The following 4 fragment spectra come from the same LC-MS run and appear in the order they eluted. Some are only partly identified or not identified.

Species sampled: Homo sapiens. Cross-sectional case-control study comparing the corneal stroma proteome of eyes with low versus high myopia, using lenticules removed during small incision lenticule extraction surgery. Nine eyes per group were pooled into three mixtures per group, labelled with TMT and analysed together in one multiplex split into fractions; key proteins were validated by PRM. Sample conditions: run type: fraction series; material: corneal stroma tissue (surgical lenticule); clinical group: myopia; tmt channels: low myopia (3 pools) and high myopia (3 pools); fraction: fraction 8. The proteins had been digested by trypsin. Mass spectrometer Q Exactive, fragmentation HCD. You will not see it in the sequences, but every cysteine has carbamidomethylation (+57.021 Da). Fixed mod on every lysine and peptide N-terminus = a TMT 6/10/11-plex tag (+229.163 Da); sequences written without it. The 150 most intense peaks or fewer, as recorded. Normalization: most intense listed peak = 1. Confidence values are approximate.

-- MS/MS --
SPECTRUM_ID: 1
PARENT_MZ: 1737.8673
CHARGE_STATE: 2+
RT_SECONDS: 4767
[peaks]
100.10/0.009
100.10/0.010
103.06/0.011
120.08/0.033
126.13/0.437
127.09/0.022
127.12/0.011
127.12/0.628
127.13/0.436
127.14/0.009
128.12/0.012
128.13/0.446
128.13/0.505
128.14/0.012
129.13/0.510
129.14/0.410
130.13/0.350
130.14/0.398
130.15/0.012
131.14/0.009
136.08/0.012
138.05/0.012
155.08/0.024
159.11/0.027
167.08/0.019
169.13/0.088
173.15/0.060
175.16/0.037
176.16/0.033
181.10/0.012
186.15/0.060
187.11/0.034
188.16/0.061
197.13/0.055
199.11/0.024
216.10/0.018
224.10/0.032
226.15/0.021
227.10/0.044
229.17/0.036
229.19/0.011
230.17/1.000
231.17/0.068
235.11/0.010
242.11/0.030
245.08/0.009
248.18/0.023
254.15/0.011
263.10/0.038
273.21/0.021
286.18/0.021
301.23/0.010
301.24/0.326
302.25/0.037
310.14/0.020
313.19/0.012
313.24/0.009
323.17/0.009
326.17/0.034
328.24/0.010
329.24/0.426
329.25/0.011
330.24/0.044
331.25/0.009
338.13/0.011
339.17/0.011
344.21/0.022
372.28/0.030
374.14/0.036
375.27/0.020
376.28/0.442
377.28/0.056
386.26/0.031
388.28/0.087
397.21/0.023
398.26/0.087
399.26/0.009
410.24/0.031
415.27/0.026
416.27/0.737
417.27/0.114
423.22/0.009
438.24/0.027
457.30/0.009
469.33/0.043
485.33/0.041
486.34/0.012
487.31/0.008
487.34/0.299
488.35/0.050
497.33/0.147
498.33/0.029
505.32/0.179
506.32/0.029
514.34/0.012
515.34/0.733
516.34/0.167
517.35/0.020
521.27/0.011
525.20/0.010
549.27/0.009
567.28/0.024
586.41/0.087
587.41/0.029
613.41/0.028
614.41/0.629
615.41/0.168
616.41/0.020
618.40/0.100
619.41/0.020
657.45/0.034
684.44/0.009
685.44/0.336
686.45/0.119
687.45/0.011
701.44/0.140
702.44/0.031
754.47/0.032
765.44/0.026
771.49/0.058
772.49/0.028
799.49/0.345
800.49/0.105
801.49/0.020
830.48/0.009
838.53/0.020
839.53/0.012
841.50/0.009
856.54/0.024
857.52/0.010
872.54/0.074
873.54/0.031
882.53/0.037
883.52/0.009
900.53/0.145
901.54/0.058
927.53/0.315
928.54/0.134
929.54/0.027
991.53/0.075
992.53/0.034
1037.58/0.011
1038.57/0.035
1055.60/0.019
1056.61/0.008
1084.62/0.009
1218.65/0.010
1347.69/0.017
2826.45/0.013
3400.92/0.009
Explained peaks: immonium F 120.08, tag reporter 126.13, internal-GP-CO 127.09, tag reporter 127.12, tag reporter 127.12, tag reporter 127.13, tag reporter 127.14, tag reporter 128.12, tag reporter 128.13, tag reporter 128.13, tag reporter 128.14, tag reporter 129.13, tag reporter 129.14, tag reporter 130.13, tag reporter 130.14, tag reporter 130.15, tag reporter 131.14, immonium Y 136.08, internal-GP 155.08, internal-SV-CO 159.11, internal-PV-CO 169.13, internal-TP-H2O 181.10, internal-SV 187.11, internal-PV 197.13, internal-TP 199.11, internal-NT 216.10, internal-PSG-H2O 224.10, internal-PE 227.10, cleaved tag 230.17, cleaved tag iso1 231.17, internal-FD-CO 235.11, internal-PSG 242.11, internal-DE 245.08, internal-GPV 254.15, internal-FD 263.10, internal-SVV 286.18, a1+ 301.24, a1+ iso1 302.25, internal-PVE 326.17, b1+ 329.24, b1+ iso1 330.24, internal-PSGP 339.17, internal-PEM[Oxidation] 374.14, y1+ 376.28, y1+ iso1 377.28, a2+ 388.28, internal-PVEA 397.21, b2-H2O+ 398.26, b2-H2O+ iso1 399.26, b2+ 416.27, b2+ iso1 417.27, internal-PSGPV 438.24, a3+ 487.34, a3+ iso1 488.35, b3-H2O+ 497.33, b3-H2O+ iso1 498.33, y2+ 505.32, y2+ iso1 506.32, b3+ 515.34, b3+ iso1 516.34, b3+ iso2 517.35, internal-FDFD 525.20, internal-PSGPVE 567.28, a4+ 586.41, a4+ iso1 587.41, b4+ 614.41, b4+ iso1 615.41, b4+ iso2 616.41, y3+ 618.40, y3+ iso1 619.41, a5+ 657.45, b5+ 685.44, b5+ iso1 686.45, b5+ iso2 687.45, y4-CH4SO+ 701.44, y4-CH4SO+ iso1 702.44, y4+ 765.44, a6+ 771.49, a6+ iso1 772.49, b6+ 799.49, b6+ iso1 800.49, b6+ iso2 801.49, y5-CH4SO+ 830.48, a7+ 872.54, a7+ iso1 873.54, b7-H2O+ 882.53, b7+ 900.53, b7+ iso1 901.54, y6-CH4SO+ 927.53, y6-CH4SO+ iso1 928.54, y6-CH4SO+ iso2 929.54, y6+ 991.53, y6+ iso1 992.53, y7-CH4SO+ 1055.60, b9+ 1084.62, y8-CH4SO+ 1218.65
Proposed sequence: VSVVANTPSGPVEAFDFDEYQPEM[Oxidation]LEK at M+2 (probable)
Elemental formula: C150[13C]8H240N32[15N]2O51S

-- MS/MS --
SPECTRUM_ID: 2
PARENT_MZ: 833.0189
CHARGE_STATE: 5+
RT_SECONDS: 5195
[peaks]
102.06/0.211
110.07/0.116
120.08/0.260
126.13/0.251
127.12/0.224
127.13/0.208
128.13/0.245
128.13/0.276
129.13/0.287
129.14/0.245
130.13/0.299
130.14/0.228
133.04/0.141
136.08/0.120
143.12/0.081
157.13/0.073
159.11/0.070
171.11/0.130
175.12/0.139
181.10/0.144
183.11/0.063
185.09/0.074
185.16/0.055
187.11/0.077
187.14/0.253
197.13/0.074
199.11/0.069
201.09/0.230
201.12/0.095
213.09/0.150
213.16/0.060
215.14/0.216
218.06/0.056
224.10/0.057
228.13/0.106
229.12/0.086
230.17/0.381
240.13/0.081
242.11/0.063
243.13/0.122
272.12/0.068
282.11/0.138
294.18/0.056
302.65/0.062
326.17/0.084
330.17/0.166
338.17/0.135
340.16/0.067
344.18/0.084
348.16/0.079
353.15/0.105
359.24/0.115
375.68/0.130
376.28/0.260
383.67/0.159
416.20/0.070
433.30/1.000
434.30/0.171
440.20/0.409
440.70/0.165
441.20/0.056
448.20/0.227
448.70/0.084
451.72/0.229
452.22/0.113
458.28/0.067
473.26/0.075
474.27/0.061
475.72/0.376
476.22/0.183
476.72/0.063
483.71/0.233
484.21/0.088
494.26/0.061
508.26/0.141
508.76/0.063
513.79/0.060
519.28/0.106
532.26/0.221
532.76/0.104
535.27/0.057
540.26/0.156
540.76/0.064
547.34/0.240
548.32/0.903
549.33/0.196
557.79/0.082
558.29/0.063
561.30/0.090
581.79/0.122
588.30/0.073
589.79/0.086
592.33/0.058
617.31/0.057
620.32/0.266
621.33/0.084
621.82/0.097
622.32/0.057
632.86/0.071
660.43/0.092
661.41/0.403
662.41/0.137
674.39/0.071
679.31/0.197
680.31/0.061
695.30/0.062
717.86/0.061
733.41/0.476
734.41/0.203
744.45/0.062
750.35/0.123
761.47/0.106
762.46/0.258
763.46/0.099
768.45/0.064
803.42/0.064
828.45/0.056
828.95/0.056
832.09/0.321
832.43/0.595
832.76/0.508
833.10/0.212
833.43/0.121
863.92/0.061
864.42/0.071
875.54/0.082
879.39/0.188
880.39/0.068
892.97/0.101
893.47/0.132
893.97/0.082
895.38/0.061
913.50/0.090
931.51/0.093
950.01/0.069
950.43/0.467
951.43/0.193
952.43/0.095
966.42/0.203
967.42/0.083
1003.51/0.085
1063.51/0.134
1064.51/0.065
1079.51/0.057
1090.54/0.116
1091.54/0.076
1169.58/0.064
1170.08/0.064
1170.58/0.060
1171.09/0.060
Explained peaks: immonium E 102.06, tag reporter 126.13, tag reporter 127.12, tag reporter 127.13, tag reporter 128.13, tag reporter 128.13, tag reporter 129.13, tag reporter 129.14, tag reporter 130.13, tag reporter 130.14, immonium C(cam) 133.04, internal-VAG 228.13, cleaved tag 230.17, internal-AEA 272.12, internal-ETL-H2O 326.17, internal-ETL 344.18, y1+ 376.28, y2+ 433.30, y2+ iso1 434.30, b3+ 519.28, y3+ 548.32, y3+ iso1 549.33, y4+ 661.41, y4+ iso1 662.41, b4+ 679.31, b4+ iso1 680.31, y5-H2O+ 744.45, b5+ 750.35, y5+ 762.46, y5+ iso1 763.46, y14++ 863.92, y14++ iso1 864.42, y6+ 875.54, b6+ 879.39, b6+ iso1 880.39, b7+ 950.43, b7+ iso1 951.43, b7+ iso2 952.43, b8+ 1063.51, b8+ iso1 1064.51
Proposed sequence: SAMCAEAIVAGLSVETLEGTTLEVGCSGDM[Oxidation]LTIN[Deamidated]GK at M+1 (probable)
Elemental formula: C168[13C]8H297N41[15N]2O63S4

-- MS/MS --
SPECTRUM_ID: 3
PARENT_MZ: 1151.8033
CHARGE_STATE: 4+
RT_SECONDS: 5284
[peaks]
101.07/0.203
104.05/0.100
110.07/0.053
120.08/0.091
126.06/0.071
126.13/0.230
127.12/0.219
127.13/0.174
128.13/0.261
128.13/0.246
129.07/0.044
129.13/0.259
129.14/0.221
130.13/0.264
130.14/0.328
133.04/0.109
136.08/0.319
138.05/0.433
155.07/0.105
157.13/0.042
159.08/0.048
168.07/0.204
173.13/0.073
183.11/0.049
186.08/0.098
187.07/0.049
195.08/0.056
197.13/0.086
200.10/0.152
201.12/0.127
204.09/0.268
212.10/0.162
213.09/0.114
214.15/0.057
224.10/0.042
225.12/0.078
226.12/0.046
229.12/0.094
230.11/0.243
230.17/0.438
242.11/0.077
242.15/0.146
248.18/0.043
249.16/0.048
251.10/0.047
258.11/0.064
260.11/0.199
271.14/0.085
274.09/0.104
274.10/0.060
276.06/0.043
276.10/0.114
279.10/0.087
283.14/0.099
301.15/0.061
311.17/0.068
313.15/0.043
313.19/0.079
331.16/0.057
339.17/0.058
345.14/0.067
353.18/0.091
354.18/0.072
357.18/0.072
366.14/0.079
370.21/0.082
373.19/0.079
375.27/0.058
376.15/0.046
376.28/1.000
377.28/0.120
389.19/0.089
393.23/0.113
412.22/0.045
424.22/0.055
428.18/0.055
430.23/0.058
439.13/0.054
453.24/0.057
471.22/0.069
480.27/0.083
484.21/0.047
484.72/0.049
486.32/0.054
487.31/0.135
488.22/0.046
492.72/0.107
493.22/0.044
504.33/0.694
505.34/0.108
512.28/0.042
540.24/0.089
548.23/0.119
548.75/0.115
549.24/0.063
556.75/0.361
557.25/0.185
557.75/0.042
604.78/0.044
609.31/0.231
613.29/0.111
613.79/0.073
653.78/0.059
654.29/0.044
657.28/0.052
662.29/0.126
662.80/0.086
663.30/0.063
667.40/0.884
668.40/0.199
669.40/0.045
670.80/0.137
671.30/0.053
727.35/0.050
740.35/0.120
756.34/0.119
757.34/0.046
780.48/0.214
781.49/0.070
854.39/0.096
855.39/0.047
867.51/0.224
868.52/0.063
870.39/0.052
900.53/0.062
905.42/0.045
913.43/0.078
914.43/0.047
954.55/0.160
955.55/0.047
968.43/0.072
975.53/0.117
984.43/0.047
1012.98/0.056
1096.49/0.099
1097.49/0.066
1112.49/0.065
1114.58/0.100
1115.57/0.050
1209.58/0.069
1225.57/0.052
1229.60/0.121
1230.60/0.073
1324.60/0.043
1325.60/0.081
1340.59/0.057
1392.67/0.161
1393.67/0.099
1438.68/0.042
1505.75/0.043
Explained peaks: immonium Q 101.07, immonium M 104.05, tag reporter 126.13, tag reporter 127.12, tag reporter 127.13, tag reporter 128.13, tag reporter 128.13, tag reporter 129.13, tag reporter 129.14, tag reporter 130.13, tag reporter 130.14, immonium C(cam) 133.04, immonium Y 136.08, cleaved tag 230.17, internal-ADA 258.11, internal-QAA 271.14, internal-SAD 274.10, internal-AQT-H2O 283.14, internal-AQT 301.15, internal-TQT-H2O 313.15, internal-LQA 313.19, internal-TQT 331.16, internal-SADA 345.14, internal-QID 357.18, internal-QLQ 370.21, internal-IMQ 373.19, y1+ 376.28, y1+ iso1 377.28, b1+ 393.23, internal-QTVT 430.23, internal-YDC 439.13, internal-NQID 471.22, b2+ 480.27, y2-H2O+ 486.32, y2-NH3+ 487.31, internal-DIMQ 488.22, y2+ 504.33, y2+ iso1 505.34, b3+ 609.31, y3+ 667.40, y3+ iso1 668.40, y3+ iso2 669.40, b4+ 756.34, b4+ iso1 757.34, y4+ 780.48, y4+ iso1 781.49, y5+ 867.51, y5+ iso1 868.52, b5+ 870.39, y6+ 954.55, y6+ iso1 955.55, b6+ 984.43, b7+ 1112.49, y7+ 1114.58, y7+ iso1 1115.57, b8+ 1225.57, y8+ 1229.60, y8+ iso1 1230.60, b9+ 1340.59, y9+ 1392.67, y9+ iso1 1393.67, y10+ 1505.75
Proposed sequence: YSEM[Oxidation]NNQIDIMQLQAAQTVTQTSADAIYDCSSLYQK at M+1 (possible); YSEM[Oxidation]NNQIDIMQLQAAQTVTQ[Deamidated]TSADAIYDCSSLYQK (unlikely); YSEM[Oxidation]NNQIDIMQLQAAQ[Deamidated]TVTQTSADAIYDCSSLYQK (unlikely)
Either deamidation, or the instrument picked a heavier isotope.

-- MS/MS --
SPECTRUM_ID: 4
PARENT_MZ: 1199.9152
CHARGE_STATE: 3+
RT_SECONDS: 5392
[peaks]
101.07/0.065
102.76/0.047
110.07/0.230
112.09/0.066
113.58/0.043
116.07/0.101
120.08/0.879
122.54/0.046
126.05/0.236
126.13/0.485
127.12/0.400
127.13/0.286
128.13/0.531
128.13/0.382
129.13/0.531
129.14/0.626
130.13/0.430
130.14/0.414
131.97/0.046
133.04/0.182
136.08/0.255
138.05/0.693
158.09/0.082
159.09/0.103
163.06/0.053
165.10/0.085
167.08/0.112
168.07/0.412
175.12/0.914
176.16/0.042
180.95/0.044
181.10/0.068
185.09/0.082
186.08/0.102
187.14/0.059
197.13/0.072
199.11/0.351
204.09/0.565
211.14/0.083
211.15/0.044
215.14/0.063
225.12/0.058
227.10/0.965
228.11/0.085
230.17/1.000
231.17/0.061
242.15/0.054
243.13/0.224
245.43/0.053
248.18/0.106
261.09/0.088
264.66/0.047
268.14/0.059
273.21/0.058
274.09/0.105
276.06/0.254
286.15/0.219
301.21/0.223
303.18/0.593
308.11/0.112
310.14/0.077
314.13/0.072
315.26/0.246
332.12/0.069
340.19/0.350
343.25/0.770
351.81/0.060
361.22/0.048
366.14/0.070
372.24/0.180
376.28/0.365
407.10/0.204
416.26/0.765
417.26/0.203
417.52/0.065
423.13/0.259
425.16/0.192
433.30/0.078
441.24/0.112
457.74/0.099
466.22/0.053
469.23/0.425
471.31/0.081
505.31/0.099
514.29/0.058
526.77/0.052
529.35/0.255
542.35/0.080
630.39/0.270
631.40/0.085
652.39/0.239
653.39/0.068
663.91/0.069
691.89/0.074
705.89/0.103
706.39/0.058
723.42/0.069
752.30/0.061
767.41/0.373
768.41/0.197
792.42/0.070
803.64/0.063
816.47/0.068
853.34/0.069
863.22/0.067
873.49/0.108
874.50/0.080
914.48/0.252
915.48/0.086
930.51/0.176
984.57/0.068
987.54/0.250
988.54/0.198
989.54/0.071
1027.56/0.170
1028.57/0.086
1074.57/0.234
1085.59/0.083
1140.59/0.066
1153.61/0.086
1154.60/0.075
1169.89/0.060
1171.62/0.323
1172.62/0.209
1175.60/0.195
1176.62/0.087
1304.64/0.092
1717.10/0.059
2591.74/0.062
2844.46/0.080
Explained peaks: immonium Q 101.07, immonium R-NH3 112.09, immonium F 120.08, tag reporter 126.13, tag reporter 127.12, tag reporter 127.13, tag reporter 128.13, tag reporter 128.13, tag reporter 129.13, tag reporter 129.14, tag reporter 130.13, tag reporter 130.14, immonium C(cam) 133.04, y1-NH3+ 158.09, immonium W 159.09, internal-SP-H2O 167.08, y1+ 175.12, internal-SP 185.09, internal-TI-CO 187.14, internal-TI-H2O 197.13, internal-PE-CO 199.11, internal-TI 215.14, internal-EL-H2O 225.12, internal-PE 227.10, internal-PE iso1 228.11, cleaved tag 230.17, cleaved tag iso1 231.17, internal-IQ 242.15, internal-EL 243.13, internal-ME 261.09, internal-CD 276.06, y2-NH3+ 286.15, y2+ 303.18, internal-FC 308.11, internal-PPD 310.14, internal-SPE 314.13, a1+ 315.26, internal-PEL 340.19, b1+ 343.25, internal-CDM 407.10, y3+ 416.26, y3+ iso1 417.26, internal-FCD 423.13, internal-PPDD 425.16, internal-PELE 469.23, y4+ 529.35, y5+ 630.39, y5+ iso1 631.40, b4+ 652.39, b4+ iso1 653.39, b5+ 767.41, b5+ iso1 768.41, y6+ 816.47, y7+ 873.49, y7+ iso1 874.50, b6+ 914.48, b6+ iso1 915.48, y8+ 930.51, y9+ 987.54, y9+ iso1 988.54, y9+ iso2 989.54, b7+ 1027.56, b7+ iso1 1028.57, y10+ 1074.57, b9-H2O+ 1153.61, b9-H2O+ iso1 1154.60, b9+ 1171.62, b9+ iso1 1172.62, y11+ 1175.60, y11+ iso1 1176.62
Proposed sequence: LPPDDFLGSPELEVFCDMETSGGGWTIIQR at M+2 (confident)
Elemental formula: C157[13C]4H244N37[15N]O51S2